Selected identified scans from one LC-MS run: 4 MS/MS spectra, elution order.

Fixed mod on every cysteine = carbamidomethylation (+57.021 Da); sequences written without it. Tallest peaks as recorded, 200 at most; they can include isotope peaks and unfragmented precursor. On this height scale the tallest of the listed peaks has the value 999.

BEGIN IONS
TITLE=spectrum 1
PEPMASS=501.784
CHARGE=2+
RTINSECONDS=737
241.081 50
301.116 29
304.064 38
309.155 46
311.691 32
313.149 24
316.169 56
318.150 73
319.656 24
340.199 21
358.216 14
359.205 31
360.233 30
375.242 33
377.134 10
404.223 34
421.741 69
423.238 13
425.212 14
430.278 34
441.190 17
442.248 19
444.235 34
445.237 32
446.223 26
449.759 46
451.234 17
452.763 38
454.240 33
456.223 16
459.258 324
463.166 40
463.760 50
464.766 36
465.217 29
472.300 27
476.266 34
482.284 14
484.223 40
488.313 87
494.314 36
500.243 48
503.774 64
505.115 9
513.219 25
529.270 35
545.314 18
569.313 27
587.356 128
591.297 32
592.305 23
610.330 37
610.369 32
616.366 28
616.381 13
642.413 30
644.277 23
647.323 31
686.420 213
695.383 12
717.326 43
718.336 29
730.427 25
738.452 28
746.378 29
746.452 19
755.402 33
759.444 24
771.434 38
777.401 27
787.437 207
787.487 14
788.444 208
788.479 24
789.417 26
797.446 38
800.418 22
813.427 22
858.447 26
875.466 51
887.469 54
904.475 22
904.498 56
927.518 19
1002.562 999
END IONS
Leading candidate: SKGNQLSIR [90%]
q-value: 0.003 | Protein match: PhoH-like protein (BruAb1_2128, Q57AB0)
Explained peaks:
y3	375.242
y4	488.313
y5	616.381
y6	730.427
y7	787.437
y3-NH3	358.216
y8-NH3++	449.759
b6-H2O	610.330
y7 isotope	788.444

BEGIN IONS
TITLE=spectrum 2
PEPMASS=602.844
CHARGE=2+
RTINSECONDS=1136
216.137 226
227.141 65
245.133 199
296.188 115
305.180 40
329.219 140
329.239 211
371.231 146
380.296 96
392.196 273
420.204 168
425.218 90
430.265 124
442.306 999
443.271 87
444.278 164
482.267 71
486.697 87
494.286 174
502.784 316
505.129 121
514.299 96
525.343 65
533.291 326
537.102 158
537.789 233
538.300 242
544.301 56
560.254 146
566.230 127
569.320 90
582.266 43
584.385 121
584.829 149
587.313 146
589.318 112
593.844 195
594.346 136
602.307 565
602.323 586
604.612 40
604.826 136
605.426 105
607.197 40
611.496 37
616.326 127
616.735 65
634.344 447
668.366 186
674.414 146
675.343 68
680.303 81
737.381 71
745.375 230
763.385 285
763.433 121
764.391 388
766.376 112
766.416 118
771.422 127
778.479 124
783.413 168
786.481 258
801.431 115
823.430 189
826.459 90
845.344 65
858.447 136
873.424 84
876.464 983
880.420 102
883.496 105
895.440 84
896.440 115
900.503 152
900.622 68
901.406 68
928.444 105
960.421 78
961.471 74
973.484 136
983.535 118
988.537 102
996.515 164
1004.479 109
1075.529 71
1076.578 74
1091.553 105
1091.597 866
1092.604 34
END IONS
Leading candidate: LSKLETLDTGK [99%]
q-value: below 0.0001 | Protein match: Betaine aldehyde dehydrogenase (betB, Q57EI0)
Explained peaks:
y3	305.180
y4	420.204
y5	533.291
y6	634.344
y7	763.385
y8	876.464
y9++	502.784
y10	1091.597
b3	329.219
b4	442.306
b8	900.503
y6-H2O	616.326
y7-H2O	745.375
y8-H2O	858.447
y10-NH3++	537.789
b9-H2O	983.535
precursor-H2O++	593.844
KLE internal	371.231
precursor-H2O++ isotope	594.346
y10 isotope	1092.604

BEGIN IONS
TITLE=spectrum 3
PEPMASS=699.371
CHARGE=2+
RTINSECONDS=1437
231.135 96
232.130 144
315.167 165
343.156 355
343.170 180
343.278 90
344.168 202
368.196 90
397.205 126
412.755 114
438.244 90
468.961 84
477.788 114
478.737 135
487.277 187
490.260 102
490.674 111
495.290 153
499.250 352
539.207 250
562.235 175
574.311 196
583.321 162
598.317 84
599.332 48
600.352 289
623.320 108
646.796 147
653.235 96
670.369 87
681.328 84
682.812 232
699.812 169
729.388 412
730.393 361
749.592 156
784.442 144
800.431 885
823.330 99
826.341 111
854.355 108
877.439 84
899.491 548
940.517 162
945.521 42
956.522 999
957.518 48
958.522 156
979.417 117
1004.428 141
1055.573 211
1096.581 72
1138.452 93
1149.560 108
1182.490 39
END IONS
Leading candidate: VDQVGVAEPSIQR [99%]
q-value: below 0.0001 | Protein match: Multifunctional fusion protein (secF, Q57CH6)
Explained peaks:
y5	600.352
y6	729.388
y7	800.431
y8	899.491
y9	956.522
y10	1055.573
b3	343.156
b5	499.250
b6	598.317
y5-NH3	583.321
b9-H2O	877.439
a3	315.167
VAEP internal	397.205
y6 isotope	730.393
y9 isotope	957.518

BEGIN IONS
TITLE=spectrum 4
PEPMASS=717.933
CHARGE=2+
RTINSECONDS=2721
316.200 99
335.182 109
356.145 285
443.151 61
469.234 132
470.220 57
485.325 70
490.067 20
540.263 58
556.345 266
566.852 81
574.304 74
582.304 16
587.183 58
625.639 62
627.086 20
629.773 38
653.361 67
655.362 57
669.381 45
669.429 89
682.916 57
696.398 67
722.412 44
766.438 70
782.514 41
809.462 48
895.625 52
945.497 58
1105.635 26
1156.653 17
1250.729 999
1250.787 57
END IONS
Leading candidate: AIPEEILLAIGPAK [90%]
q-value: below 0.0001 | Protein match: RepB, replication protein RepB (BruAb2_1139, Q576C6)
Explained peaks:
y6	556.345
y7	669.429
y8	782.514
y12	1250.729
b5	540.263
b6	653.361
b7	766.438
PEE internal	356.145

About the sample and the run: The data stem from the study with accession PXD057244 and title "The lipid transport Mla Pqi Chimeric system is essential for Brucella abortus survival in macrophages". Sample from Brucella abortus. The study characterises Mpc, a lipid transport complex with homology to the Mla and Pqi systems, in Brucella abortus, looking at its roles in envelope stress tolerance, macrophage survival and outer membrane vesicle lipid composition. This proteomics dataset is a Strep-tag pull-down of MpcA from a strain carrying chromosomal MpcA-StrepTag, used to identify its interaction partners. Sample conditions: material: cell lysate; extract: Strep-tag affinity pull-down of MpcA (MagStrep XT beads). The peptides come from proteins digested with trypsin. Which instrument? timsTOF Pro.